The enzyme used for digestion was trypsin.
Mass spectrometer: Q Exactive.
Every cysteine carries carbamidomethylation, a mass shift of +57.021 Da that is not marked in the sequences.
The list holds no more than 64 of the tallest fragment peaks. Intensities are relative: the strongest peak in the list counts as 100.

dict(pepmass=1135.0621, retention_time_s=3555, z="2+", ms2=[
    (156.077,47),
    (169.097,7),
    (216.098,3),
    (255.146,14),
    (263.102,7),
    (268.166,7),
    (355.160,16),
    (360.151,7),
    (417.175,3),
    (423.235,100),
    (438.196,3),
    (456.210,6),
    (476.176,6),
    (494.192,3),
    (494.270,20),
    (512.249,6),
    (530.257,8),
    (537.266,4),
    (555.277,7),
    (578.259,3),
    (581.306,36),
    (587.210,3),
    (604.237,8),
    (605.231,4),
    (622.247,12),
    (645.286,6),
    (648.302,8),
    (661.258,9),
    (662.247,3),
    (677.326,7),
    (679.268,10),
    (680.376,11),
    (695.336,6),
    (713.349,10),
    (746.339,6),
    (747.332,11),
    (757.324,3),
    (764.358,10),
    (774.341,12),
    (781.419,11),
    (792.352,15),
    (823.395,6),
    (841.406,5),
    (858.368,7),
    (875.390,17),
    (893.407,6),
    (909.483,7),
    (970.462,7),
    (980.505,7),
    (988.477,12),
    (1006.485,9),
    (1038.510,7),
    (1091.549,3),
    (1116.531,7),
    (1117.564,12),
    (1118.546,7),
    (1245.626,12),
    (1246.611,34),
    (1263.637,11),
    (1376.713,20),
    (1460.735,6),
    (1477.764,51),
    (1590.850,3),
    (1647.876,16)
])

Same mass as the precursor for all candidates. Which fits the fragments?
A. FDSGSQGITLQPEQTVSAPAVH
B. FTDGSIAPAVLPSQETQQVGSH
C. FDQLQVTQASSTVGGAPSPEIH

Candidate A.

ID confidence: confident, 99%
Assigned peaks: 423.235 [y(4)], 1477.764 [y(14)], 156.077 [y(1)], 581.306 [y(6)], 1246.611 [y(12)-NH3], 494.270 [y(5)], 1376.713 [y(13)], 875.390 [b(9)-H2O], 355.160 [int. QPE], 1647.876 [y(16)], 792.352 [b(8)], 255.146 [y(2)], 774.341 [b(8)-H2O], 1245.626 [y(12)-H2O], 622.247 [b(6)], 1117.564 [y(11)-H2O], 988.477 [b(10)-H2O], 781.419 [y(8)], 680.376 [y(7)], 1263.637 [y(12)], 679.268 [b(7)], 764.358 [a(8)], 661.258 [b(7)-H2O], 1006.485 [b(10)], 604.237 [b(6)-H2O], 1118.546 [y(11)-NH3], 909.483 [y(9)], 1116.531 [b(11)-H2O], 555.277 [int. PEQTV], 1038.510 [y(10)], 268.166 [int. PAV], 169.097 [int. AP], 360.151 [int. SGSQ], 263.102 [b(2)], 893.407 [b(9)], 476.176 [b(5)-H2O], 1460.735 [y(14)-NH3], 456.210 [int. PEQT], 216.098 [int. SQ], 1590.850 [y(15)], 662.247 [b(7)-NH3], 494.192 [b(5)]